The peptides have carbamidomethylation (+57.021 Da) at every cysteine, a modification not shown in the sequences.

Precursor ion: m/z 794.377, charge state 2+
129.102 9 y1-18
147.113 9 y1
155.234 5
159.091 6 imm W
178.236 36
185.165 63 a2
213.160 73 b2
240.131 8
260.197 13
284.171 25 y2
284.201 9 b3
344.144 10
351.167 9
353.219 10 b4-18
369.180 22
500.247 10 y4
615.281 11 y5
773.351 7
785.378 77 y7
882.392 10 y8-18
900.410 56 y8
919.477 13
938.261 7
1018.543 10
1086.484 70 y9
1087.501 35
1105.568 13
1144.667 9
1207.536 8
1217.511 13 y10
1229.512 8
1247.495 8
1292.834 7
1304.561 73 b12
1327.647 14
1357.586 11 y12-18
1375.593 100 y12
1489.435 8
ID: IVASMWDGLDSEHK
Est. probability: 99%
Other possibilities: -
Mods: none; Theoretical neutral mass: 1586.7399 Da; Intensity explained: 72%; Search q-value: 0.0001; Neutral mass: 1586.739 Da

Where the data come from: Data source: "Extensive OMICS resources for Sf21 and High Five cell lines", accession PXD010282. The study covers Spodoptera frugiperda and Trichoplusia ni. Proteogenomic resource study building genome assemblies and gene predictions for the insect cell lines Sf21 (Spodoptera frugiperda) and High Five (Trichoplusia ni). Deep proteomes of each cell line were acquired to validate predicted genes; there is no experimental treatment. The sample: strain: High Five; material: cells; extract: tryptic peptides, high pH reversed-phase prefractionated; method: MaxQuant Andromeda peak list, HCD FTMS. The sample was digested using trypsin. Fragment m/z values are singly charged equivalents where a charge could be assigned, and as recorded otherwise.